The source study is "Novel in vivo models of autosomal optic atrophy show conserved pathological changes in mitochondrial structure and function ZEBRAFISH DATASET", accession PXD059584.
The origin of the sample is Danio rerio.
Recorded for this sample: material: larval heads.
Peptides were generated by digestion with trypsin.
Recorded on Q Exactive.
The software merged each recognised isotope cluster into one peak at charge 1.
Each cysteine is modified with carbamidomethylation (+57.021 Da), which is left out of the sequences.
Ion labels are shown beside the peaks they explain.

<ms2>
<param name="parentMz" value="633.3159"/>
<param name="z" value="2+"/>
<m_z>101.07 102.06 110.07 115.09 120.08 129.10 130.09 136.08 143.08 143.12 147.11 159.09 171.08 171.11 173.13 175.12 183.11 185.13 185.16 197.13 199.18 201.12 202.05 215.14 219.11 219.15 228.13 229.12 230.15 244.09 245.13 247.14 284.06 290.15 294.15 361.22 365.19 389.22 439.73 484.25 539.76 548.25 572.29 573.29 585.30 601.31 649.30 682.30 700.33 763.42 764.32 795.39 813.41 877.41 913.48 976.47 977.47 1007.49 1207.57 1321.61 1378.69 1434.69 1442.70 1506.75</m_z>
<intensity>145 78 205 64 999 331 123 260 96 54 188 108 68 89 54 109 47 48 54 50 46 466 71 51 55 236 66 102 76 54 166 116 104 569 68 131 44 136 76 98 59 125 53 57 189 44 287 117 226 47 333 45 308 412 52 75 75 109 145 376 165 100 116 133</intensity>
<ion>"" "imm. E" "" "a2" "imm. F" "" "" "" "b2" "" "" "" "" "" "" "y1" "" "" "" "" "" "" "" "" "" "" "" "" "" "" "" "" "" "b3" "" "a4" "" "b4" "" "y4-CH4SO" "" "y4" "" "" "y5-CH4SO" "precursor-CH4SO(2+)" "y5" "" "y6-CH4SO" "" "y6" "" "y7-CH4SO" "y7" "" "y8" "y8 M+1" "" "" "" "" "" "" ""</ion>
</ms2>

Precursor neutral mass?
1264.617 Da, from (m/z − 1.00728) × 2.

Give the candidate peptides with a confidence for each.
1. AAFVLDTPEM[+15.9949]R, high, 99%